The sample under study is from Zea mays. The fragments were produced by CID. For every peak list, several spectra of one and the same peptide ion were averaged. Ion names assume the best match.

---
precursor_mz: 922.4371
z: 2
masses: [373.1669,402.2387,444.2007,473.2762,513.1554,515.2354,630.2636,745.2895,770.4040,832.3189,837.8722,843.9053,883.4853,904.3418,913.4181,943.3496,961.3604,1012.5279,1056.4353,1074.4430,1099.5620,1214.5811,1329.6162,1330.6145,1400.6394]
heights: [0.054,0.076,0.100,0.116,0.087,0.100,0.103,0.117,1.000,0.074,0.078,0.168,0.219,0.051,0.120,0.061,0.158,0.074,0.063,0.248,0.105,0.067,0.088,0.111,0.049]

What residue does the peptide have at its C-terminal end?
The residue is arginine (R).

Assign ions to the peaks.
373.1669 (b_4), 402.2387 (y_3), 444.2007 (b_5), 473.2762 (y_4), 515.2354 (b_6), 630.2636 (b_7), 745.2895 (b_8), 770.4040 (y_7), 832.3189 (b_9), 883.4853 (y_8), 913.4181 (precursor-H2O 2+), 943.3496 (b_10-H2O), 961.3604 (b_10), 1012.5279 (y_9), 1056.4353 (b_11-H2O), 1074.4430 (b_11), 1099.5620 (y_10), 1214.5811 (y_11), 1329.6162 (y_12), 1330.6145 (y_12 isotope), 1400.6394 (y_13)

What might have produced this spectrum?
#1 VASDAADDSELPAEAVQR | 99%

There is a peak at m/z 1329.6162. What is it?
m/z 1329.6162: y_12, the last 12 residues (DDSELPAEAVQR), charge 1+.